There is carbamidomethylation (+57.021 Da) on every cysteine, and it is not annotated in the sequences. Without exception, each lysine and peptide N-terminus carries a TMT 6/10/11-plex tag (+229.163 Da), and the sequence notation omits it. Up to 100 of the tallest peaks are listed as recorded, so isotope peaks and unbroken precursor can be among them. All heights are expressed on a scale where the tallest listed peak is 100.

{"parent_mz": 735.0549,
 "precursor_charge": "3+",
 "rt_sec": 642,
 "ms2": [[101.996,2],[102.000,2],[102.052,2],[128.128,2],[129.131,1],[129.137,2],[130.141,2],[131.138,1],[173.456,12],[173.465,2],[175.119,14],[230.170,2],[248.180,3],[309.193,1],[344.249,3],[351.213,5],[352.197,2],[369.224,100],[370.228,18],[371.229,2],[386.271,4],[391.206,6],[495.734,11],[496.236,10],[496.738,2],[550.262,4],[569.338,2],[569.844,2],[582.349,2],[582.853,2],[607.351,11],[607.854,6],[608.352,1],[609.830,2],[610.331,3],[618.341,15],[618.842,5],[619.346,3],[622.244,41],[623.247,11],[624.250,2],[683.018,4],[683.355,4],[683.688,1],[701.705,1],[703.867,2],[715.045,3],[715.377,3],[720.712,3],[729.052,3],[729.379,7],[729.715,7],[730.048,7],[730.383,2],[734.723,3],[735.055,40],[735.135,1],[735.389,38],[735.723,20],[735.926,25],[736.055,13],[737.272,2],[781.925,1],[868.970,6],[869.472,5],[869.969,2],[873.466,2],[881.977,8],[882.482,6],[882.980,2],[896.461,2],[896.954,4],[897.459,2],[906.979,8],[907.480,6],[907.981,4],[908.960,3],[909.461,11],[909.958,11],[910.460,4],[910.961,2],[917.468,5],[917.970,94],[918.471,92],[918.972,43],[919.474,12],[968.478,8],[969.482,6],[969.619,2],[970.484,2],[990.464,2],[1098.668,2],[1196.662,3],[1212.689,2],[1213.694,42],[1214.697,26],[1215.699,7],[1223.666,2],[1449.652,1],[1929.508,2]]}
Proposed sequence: RPKEEDPATGTGDPPR with a sodium ion in place of a proton (+21.982 Da); the site is not settled (confidence 40%); or none of these (confidence 60%)
Measured neutral mass: 2202.143 Da
Annotated peaks: 128.13: reporter ion, 129.13: reporter ion, 129.14: reporter ion, 130.14: reporter ion, 131.14: reporter ion, 175.12: y1, 230.17: cleaved tag, 351.21: y3-H2O, 352.20: y3-NH3, 369.22: y3, 370.23: y3 iso1, 371.23: y3 iso2, 386.27: b1, 495.73: y10++, 496.24: y10++ iso1, 496.74: y10++ iso2, 607.35: b6++, 607.85: b6++ iso1, 608.35: b6++ iso2, 729.05: prec-H2O+++, 729.38: prec-NH3+++, 729.72: prec-NH3+++ iso1, 730.05: prec-NH3+++ iso2, 730.38: prec-NH3+++ iso3, 735.06: prec+++, 735.39: prec+++ iso1, 735.72: prec+++ iso2, 736.06: prec+++ iso3, 908.96: b13-H2O++, 917.97: b13++, 918.47: b13++ iso1, 918.97: b13++ iso2, 919.47: b13++ iso3, 969.62: b4, 990.46: y10, 1098.67: b5, 1196.66: b6-NH3, 1213.69: b6, 1214.70: b6 iso1, 1215.70: b6 iso2

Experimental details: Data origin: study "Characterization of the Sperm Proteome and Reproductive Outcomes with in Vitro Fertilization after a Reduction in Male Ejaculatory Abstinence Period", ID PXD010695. The sample was obtained from Homo sapiens. Sperm proteins digested with trypsin; label-free LC-MS/MS proteomics and analysis of lysine modifications (trimethyl, butyryl, propionyl, malonyl). Sample details: material: sperm from semen; clinical group: normal. Digestion was done with trypsin. MS instrument: Orbitrap Fusion | fragmentation: HCD.